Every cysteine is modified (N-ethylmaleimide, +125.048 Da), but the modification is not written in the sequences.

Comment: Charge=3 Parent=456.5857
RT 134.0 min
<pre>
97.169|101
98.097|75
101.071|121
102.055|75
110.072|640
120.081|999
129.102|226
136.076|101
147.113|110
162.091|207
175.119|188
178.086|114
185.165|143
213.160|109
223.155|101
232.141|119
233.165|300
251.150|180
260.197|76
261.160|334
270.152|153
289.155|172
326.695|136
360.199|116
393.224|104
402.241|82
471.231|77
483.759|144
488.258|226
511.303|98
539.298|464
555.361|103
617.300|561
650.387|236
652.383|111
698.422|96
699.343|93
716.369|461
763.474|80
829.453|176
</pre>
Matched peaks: 175.119 = y1 +R, 232.141 = y2 +G, 360.199 = y3 +Q, 488.258 = y4 +Q, 617.300 = y5 +E, 716.369 = y6 +V, 829.453 = y7 +I, 483.759 = y8^2+ +H, 289.155 = b2 +[Delta:H(2)C(2)]-VY, 402.241 = b3 +I, 539.298 = b4 +H, 270.152 = b4^2+, 652.383 = b5 +I, 326.695 = b5^2+, 471.231 = y4-17, 699.343 = y6-17, 98.097 = a1, 261.160 = a2, 511.303 = a4, 185.165 = internal-IV-28, 213.160 = internal-IV, 223.155 = internal-IH-28, 251.150 = internal-IH, 101.071 = Imm-Q, 102.055 = Imm-E, 110.072 = Imm-H, 136.076 = Imm-Y
Candidate: [Delta:H(2)C(2)]-VYIHIVEQQGR
Estimated confidence: 90%
Modifications: an acetaldehyde adduct on the N-terminus; Theoretical neutral mass: 1366.7357 Da; Error: -0.3 ppm; Share of listed intensity explained: 66%; Cleavages seen: 9 of 10; Species: Drosophila melanogaster; Precursor neutral mass: 1366.735 Da; Residues whose order the peaks leave open: V1-Y2

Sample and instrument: Species: Drosophila melanogaster. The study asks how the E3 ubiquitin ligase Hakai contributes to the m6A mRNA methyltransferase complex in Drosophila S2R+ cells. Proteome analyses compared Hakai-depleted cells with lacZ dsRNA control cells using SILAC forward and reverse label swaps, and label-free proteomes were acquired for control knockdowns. Recorded for this sample: strain: S2R+; material: cells; genotype: control knockdown (lacZ dsRNA). Protein cleavage by trypsin. The mass spectrometer used was Q Exactive Plus, with HCD as the fragmentation method.